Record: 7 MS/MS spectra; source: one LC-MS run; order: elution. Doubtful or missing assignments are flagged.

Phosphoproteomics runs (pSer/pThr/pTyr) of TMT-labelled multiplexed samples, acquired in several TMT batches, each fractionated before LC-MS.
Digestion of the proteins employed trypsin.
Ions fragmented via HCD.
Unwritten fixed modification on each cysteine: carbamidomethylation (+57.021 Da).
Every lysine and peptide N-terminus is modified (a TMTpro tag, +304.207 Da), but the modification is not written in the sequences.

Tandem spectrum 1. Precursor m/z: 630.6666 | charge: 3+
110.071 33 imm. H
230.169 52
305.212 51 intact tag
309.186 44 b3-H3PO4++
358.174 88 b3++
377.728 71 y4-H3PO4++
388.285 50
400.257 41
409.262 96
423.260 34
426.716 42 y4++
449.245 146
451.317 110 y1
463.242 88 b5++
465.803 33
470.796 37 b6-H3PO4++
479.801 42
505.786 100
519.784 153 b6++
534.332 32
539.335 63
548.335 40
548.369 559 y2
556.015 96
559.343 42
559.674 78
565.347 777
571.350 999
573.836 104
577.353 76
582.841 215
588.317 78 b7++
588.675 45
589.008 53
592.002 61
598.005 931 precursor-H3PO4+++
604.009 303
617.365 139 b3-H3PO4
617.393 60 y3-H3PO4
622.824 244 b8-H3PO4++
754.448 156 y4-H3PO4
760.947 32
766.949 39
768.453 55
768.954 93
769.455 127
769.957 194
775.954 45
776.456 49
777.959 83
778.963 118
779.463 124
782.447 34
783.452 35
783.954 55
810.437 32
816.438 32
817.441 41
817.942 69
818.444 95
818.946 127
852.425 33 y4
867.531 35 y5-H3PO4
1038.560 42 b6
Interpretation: SRS(+79.97)PIIHS(+79.97)PK, probability 85% or S(+79.97)RSPIIHS(+79.97)PK, probability 10%

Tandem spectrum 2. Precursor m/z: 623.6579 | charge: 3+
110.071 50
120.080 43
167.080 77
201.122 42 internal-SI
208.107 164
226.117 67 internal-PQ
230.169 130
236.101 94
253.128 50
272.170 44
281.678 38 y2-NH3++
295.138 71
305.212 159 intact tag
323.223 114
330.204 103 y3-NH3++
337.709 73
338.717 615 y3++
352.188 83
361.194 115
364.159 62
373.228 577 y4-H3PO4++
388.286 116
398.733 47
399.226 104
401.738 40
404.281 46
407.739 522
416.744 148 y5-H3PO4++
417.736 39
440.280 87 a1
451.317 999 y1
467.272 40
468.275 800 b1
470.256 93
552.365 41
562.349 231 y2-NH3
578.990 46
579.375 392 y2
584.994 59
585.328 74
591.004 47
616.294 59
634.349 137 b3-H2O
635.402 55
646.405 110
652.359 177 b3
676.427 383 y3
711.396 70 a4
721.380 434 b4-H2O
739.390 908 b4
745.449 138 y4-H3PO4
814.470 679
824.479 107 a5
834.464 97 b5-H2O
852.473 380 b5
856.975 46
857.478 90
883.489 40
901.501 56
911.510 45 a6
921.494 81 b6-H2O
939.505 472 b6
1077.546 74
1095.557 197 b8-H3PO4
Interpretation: YPSSISSS(+79.97)PQK, probability 98%

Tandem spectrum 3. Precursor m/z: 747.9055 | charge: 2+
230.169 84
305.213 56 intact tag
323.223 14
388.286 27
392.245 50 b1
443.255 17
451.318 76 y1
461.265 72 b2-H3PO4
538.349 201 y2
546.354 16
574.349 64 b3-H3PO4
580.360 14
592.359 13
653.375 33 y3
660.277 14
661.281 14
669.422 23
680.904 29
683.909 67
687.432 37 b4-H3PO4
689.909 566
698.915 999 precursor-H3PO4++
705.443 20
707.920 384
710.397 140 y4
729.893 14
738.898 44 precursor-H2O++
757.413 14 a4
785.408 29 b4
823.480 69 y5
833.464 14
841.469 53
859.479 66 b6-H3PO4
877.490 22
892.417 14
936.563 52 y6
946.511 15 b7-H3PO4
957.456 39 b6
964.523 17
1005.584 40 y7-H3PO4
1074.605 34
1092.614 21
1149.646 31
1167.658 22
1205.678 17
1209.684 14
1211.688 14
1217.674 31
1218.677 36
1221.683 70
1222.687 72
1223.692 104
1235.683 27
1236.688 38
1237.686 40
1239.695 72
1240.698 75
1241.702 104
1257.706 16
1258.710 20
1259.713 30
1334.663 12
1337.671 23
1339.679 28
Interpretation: SS(+79.97)LLGDSK, probability 98%

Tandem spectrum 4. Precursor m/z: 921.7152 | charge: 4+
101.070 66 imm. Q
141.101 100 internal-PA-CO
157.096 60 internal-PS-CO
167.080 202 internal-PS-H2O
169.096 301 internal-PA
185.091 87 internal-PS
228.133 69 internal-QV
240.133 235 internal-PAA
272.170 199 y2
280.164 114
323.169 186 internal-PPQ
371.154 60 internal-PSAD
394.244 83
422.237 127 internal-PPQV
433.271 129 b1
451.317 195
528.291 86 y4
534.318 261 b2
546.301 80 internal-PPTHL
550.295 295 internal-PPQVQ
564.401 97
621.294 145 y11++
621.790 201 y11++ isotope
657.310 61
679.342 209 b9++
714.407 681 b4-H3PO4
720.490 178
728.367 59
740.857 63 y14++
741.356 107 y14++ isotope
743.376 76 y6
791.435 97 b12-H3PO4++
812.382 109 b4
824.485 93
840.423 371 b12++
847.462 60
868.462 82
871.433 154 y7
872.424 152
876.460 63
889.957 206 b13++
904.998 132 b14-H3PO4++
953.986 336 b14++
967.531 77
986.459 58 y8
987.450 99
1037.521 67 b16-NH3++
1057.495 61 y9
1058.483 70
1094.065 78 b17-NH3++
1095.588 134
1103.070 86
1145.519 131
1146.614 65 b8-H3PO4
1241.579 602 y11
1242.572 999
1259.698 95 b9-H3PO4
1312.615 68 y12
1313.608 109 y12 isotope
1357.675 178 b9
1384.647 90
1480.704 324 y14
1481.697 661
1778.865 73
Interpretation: QTPT(+79.97)PPTHLPPQVQPSLPAAPSADQSQQQPR, probability 90%

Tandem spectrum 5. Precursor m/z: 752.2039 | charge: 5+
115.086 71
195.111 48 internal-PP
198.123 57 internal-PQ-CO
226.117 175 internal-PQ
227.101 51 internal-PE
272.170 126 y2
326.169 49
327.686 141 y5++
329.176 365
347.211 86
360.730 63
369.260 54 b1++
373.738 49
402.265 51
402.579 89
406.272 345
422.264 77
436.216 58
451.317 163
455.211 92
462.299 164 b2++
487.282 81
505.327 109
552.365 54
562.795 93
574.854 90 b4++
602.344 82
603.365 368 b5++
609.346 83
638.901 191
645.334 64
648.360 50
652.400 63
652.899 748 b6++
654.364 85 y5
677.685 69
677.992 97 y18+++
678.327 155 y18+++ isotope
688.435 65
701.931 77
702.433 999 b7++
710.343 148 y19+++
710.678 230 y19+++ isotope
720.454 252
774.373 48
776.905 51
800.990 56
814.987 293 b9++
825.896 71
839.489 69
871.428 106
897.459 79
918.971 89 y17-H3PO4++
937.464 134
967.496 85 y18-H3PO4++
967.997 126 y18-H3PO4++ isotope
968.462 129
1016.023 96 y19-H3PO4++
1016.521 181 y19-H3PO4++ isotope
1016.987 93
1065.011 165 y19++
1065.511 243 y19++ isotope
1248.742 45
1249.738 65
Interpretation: KWPQGVVPQPPPSTPATTEITTT(+79.97)PERPR, probability 35% or KWPQGVVPQPPPST(+79.97)PATTEITTTPERPR, probability 15% or KWPQGVVPQPPPS(+79.97)TPATTEITTTPERPR, probability 15% or KWPQGVVPQPPPSTPATTEITT(+79.97)TPERPR, probability 5%

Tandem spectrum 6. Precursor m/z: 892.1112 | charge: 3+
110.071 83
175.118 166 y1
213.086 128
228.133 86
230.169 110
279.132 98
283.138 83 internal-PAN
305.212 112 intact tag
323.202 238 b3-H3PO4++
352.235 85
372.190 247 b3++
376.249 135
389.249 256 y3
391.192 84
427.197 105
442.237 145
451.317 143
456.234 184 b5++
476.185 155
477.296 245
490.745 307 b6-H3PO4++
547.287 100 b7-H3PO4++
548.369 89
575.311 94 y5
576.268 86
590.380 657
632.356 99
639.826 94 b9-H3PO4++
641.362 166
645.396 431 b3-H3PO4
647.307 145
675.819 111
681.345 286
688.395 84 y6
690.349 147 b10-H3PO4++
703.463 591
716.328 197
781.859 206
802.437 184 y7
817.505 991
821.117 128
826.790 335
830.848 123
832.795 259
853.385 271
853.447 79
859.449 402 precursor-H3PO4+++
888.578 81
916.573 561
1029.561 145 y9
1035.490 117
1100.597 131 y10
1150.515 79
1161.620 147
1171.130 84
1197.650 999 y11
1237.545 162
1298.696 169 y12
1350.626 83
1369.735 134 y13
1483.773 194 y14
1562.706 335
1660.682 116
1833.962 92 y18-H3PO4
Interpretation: TRT(+79.97)PAS(+79.97)INATPANINLADLTR, probability 70% or T(+79.97)RTPAS(+79.97)INATPANINLADLTR, probability 30%

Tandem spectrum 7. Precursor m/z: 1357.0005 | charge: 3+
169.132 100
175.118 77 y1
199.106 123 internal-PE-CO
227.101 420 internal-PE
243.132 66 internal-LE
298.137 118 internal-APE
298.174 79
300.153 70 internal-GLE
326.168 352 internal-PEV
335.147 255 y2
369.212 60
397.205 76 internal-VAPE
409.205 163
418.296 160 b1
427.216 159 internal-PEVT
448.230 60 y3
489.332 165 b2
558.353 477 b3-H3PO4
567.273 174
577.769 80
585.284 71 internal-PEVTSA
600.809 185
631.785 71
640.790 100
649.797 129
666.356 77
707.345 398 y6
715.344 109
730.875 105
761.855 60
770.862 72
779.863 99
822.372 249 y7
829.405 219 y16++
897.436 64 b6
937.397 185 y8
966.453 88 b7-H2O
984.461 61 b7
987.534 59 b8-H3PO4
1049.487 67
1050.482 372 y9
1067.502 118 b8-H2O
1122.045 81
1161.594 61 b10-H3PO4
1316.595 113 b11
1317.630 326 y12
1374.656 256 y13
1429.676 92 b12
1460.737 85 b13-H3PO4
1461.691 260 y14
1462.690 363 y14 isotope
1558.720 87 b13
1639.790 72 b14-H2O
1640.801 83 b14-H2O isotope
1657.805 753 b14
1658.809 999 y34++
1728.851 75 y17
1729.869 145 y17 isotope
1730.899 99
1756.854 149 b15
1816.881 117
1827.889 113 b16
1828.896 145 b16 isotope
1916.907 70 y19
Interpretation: LAS(+79.97)PSGSTSSGLEVVAPEVTSAPVSGPGILDDSATICR, probability 98%